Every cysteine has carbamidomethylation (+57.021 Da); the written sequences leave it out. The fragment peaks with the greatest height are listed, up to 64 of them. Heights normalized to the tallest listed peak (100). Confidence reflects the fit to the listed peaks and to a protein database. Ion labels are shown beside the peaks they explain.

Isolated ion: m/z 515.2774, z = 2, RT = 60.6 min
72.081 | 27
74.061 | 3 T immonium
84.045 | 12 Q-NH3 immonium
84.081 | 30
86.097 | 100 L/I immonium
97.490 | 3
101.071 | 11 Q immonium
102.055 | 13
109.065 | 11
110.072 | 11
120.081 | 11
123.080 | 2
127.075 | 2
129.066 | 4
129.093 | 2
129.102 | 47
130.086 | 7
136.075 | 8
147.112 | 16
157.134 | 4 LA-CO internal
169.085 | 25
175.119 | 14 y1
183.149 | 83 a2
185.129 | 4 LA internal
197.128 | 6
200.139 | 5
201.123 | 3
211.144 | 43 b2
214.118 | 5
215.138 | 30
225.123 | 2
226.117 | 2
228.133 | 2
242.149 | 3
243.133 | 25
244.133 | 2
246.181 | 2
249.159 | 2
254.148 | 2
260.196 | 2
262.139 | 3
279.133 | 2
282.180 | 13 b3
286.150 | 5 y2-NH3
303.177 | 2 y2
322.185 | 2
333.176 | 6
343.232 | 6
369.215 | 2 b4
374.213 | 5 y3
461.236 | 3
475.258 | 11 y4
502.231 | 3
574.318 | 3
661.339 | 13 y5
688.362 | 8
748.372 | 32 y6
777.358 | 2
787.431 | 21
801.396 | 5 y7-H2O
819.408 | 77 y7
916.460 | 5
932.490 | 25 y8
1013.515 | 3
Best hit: PLASWTAQR (prob. 0.99)
Chemical formula: C46H72N14O13
Calculated mass: 1028.5403 Da
Backbone bonds with an ion: 8 of 8
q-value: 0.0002
Source protein: Peroxisomal acyl-coenzyme A oxidase 3 (Acox3, Q9EPL9)
Protein positions: 409-417
Protein's organism: Mus musculus
Precursor neutral mass: 1028.540 Da

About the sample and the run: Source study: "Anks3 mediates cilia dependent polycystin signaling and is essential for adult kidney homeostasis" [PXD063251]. organism=Mus musculus. Sample details: strain: Pkd1 flox/flox; Pax8rtTA; TetOCre; material: primary kidney cell culture; extract: anti-Anks3 immunoprecipitate, 75 kDa gel band. enzyme=trypsin. Measurements were performed with Q Exactive Plus as the instrument.